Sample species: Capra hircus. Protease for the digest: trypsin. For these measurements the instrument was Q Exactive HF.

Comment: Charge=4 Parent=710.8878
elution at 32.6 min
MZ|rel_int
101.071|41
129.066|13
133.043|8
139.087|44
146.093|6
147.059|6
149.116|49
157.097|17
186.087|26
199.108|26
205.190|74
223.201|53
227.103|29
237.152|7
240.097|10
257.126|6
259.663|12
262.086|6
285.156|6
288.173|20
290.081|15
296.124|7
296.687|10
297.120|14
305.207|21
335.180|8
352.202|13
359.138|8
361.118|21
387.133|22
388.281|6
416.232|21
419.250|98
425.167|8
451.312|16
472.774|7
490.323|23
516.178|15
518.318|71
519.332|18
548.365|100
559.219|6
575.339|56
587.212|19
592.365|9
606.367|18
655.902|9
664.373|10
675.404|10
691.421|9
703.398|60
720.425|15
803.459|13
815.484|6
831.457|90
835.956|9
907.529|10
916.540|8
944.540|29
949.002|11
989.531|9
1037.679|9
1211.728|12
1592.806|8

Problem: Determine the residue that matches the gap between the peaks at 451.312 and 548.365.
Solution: The peaks are 97.053 apart, matching proline (P) with residue mass 97.053.

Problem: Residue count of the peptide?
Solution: Number of residues: 17.

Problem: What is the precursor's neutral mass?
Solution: A neutral mass of 2839.522 Da follows from (m/z − 1.00728) × 4.

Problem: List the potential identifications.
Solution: (itraq8)-NVGQQLPEC(cam)EAVC(pam)GK(itraq8)PK(itraq8)
Reliability: probable

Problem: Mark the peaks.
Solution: 101.071 (imm. Q); 133.043 (imm. C(cam)); 157.097 (int VG); 186.087 (int GQ); 199.108 (int PE-28); 227.103 (int PE); 419.250 (b1); 451.312 (y1); 490.323 (a2); 518.318 (b2); 548.365 (y2); 575.339 (b3); 606.367 (y5^2); 655.902 (y6^2); 664.373 (int C(pam)GK(itraq8)); 675.404 (a4); 691.421 (y7^2); 703.398 (b4); 803.459 (a5); 831.457 (b5); 835.956 (y9^2); 916.540 (a6); 944.540 (b6); 949.002 (y11^2); 1037.679 (y4); 1211.728 (y5)

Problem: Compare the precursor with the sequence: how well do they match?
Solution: Referenced to the computed m/z of 710.8936, the error is -8.1 ppm.